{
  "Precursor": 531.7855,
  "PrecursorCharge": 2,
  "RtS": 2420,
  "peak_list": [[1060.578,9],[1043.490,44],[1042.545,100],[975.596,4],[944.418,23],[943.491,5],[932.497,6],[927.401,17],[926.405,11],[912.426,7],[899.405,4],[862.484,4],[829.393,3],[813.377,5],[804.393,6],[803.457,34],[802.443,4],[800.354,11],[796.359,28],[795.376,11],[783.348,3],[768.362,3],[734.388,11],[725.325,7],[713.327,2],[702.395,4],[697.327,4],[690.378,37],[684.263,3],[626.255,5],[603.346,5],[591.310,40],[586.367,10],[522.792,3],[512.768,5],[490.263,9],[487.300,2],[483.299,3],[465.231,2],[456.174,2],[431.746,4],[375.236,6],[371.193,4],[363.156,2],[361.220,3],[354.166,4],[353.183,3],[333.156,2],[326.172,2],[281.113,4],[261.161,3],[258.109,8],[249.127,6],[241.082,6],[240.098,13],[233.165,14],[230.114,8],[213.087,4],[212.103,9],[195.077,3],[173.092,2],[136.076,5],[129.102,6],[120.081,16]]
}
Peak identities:
a2	173.09
y3	375.24
y7^2	431.75
y4	490.26
y5	603.35
y6	734.39
y7	862.48
Ranking:
* AEKMLDTRV 90%
Mods: none | Calculated monoisotopic mass: 1061.5539 Da | Precursor mass error: +2.4 ppm | Share of listed intensity explained: 7% | Bond coverage: 5 of 8 | Taxon: Homo sapiens

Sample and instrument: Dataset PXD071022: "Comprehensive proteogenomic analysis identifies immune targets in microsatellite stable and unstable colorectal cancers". Taxonomy: Homo sapiens. Peptides analyzed as is, no protease digest. Mass spectrometer: Orbitrap Ascend.